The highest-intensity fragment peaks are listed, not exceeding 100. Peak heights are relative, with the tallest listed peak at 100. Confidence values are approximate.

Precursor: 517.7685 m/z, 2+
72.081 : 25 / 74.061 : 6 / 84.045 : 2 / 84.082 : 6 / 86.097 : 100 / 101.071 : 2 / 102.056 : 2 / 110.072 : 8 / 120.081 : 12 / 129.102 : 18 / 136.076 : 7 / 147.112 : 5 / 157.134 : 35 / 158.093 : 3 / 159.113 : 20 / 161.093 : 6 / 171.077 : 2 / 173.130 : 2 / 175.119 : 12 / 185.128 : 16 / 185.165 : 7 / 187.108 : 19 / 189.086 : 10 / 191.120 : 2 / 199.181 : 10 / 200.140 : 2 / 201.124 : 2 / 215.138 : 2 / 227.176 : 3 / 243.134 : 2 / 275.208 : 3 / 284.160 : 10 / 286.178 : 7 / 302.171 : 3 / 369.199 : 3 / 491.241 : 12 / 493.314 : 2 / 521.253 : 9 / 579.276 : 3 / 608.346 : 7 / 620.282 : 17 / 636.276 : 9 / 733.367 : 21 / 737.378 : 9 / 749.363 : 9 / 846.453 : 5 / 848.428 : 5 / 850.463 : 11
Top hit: TSILEGQMR
Reliability: confident
Intensity explained: 48% | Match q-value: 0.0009 | Measured neutral mass: 1033.522 Da | Residues whose order the peaks leave open: T1-S2, G6-M8
Annotation:
74.061  a1
84.045  imm(E-H2O)
86.097  imm(L/I)
101.071  imm(Q)
102.056  imm(E)
158.093  y1-NH3
161.093  a2
171.077  b2-H2O
173.130  SI-CO internal
175.119  y1
189.086  b2
199.181  IL-CO internal
201.124  SI internal
215.138  LE-CO internal
227.176  IL internal
243.134  LE internal
284.160  b3-H2O
302.171  b3
491.241  y4
620.282  y5
733.367  y6
846.453  y7

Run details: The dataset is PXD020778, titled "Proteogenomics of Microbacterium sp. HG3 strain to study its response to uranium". Source species: Microbacterium sp. Recorded for this sample: strain: HG3. Protein digestion was performed with trypsin. Instrument of acquisition: Q Exactive HF.